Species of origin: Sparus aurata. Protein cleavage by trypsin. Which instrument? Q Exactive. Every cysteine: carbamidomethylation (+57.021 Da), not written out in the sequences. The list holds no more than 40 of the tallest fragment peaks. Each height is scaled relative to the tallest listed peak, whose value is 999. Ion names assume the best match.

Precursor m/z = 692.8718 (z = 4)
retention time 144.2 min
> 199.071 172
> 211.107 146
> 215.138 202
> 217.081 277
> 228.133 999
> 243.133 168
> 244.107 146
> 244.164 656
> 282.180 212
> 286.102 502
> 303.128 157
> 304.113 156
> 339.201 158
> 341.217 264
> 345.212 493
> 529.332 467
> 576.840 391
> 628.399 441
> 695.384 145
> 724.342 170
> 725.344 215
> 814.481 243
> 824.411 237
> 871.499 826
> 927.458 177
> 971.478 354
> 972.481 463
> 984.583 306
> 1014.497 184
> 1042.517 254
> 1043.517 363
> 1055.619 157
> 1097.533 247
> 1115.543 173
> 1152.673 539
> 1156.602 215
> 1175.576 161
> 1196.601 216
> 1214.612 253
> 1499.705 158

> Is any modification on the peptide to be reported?
No modification to report.

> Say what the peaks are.
199.071 SE-H2O internal, 215.138 IT internal, 217.081 SE internal, 244.107 GW internal, 244.164 y2, 282.180 PAL internal, 286.102 b3-NH3, 303.128 b3, 304.113 SES internal, 339.201 PALG internal, 345.212 y3, 529.332 y5, 576.840 y11 2+, 628.399 y6, 814.481 y7, 871.499 y8, 927.458 b8, 984.583 y9, 1014.497 b9, 1055.619 y10, 1097.533 b10-H2O, 1115.543 b10, 1152.673 y11, 1196.601 b11-H2O, 1214.612 b11, 1499.705 b14-H2O

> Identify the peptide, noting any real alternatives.
SSQLFNHLSTVSESVPALGWVAITPK (99%)

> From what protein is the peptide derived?
Adenylyl cyclase-associated protein (CAP1, A0A671U7N5), residues 124 to 149.

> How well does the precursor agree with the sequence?
Theoretical m/z 692.8709; mass error +1.3 ppm.

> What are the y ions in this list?
y2, y3, y5, y6, y7, y8, y9, y10 and y11.